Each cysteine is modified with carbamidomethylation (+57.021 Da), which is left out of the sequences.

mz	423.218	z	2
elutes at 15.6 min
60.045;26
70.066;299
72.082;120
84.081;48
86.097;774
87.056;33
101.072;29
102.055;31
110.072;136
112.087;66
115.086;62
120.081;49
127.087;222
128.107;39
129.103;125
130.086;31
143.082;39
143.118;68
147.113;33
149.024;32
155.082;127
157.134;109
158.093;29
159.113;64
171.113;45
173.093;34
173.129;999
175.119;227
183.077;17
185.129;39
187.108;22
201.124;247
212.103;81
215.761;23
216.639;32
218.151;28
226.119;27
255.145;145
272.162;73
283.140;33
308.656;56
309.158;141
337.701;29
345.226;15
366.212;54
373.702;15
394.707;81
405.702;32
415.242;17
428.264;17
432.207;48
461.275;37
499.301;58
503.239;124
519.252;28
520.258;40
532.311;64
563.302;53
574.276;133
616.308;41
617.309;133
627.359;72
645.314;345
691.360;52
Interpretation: GPGAAM(ox)IGR
Reliability: 99%
Bonds covered: 6 of 8
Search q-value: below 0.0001
Protein: Uncharacterized protein (FRAAL5860, Q0RDH7)
Organism: Frankia alni
Stretches of unproven order: A5-M6, I7-G8
Identified fragments:
  175.12 y1
  345.23 y3
  563.30 y5
  691.36 y7
  394.71 y8++
  155.08 b2
  212.10 b3
  283.14 b4
  158.09 y1-NH3
  428.26 y4-CH4SO
  499.30 y5-CH4SO
  617.31 y6-NH3
  309.16 y6-NH3++
  627.36 y7-CH4SO
  127.09 a2
  255.15 a4
  226.12 internal PGA
  70.07 immonium P
  86.10 immonium L/I
  112.09 immonium R-NH3

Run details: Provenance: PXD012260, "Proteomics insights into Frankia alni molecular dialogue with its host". The sample derives from Frankia alni ACN14a. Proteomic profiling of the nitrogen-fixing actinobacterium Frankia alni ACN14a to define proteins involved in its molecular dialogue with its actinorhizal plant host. Conditions of this sample: strain: ACN14a. Digestion protease: trypsin. Data acquired on Q Exactive.